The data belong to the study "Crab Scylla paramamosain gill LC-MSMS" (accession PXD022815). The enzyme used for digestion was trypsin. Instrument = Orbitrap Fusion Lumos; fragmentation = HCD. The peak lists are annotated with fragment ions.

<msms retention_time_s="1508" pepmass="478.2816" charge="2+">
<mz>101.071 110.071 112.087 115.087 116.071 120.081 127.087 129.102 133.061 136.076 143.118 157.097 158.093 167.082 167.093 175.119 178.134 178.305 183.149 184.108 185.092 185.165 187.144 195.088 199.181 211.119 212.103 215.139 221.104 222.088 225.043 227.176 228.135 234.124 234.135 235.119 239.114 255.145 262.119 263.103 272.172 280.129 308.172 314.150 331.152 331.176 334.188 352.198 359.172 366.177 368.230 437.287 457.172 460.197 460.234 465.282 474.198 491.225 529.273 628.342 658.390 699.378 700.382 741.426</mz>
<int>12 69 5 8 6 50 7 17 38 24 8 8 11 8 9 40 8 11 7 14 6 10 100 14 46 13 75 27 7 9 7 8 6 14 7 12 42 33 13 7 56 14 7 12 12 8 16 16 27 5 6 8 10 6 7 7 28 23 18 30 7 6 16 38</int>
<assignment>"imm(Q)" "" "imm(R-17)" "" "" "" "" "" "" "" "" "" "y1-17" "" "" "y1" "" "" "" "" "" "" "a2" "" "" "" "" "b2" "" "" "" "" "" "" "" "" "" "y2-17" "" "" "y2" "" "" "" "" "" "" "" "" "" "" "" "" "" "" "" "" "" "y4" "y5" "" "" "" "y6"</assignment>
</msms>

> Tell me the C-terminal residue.
Arginine, symbol R.

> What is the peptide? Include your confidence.
TLIVQEPR
Est. probability: 0.99

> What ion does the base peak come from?
You are looking at a2 at m/z 187.144, which corresponds to the first 2 residues (TL), charge 1+, minus CO.